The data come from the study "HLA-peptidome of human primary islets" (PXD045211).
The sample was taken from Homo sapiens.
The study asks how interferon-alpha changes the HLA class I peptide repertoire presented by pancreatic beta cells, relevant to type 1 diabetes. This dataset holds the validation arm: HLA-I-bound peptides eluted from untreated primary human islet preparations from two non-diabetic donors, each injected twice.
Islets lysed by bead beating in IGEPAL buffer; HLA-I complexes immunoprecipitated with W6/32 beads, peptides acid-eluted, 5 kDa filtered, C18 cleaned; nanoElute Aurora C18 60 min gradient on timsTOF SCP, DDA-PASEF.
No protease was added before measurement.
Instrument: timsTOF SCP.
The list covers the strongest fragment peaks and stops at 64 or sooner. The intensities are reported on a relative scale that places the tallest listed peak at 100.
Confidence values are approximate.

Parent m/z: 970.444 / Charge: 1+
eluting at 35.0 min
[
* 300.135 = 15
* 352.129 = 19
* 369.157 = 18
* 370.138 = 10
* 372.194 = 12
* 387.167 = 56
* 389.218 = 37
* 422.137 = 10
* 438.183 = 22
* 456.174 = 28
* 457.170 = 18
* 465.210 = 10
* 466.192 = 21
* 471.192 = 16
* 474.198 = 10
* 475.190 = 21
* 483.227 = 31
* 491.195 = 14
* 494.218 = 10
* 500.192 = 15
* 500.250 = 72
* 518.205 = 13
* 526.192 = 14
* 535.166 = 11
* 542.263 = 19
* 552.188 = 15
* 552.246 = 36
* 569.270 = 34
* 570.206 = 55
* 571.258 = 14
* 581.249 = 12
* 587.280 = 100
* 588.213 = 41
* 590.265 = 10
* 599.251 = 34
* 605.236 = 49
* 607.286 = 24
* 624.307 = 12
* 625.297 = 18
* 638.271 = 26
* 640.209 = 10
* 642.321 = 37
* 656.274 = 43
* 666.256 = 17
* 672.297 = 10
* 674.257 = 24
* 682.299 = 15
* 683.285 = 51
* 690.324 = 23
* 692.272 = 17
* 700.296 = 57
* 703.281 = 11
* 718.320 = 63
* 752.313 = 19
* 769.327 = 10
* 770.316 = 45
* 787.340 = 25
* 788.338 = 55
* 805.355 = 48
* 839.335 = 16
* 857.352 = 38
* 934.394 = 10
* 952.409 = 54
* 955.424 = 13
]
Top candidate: ISNGQSMSF
Assignment confidence: 0.99
Modified residues: none
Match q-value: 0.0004
Protein: Cytochrome P450 1A1 (CYP1A1, P04798)
Precursor neutral mass: 969.437 Da
Order taken from the database: none
Assigned peaks: [(471.192, "y(4)+"), (599.251, "y(5)+"), (656.274, "y(6)+"), (770.316, "y(7)+"), (857.352, "y(8)+"), (500.250, "b(5)+"), (587.280, "b(6)+"), (718.320, "b(7)+"), (805.355, "b(8)+"), (752.313, "y(7)-H2O+"), (839.335, "y(8)-H2O+"), (483.227, "b(5)-NH3+"), (569.270, "b(6)-H2O+"), (787.340, "b(8)-H2O+"), (690.324, "a(7)+"), (300.135, "int. NGQ"), (387.167, "int. SNGQ")]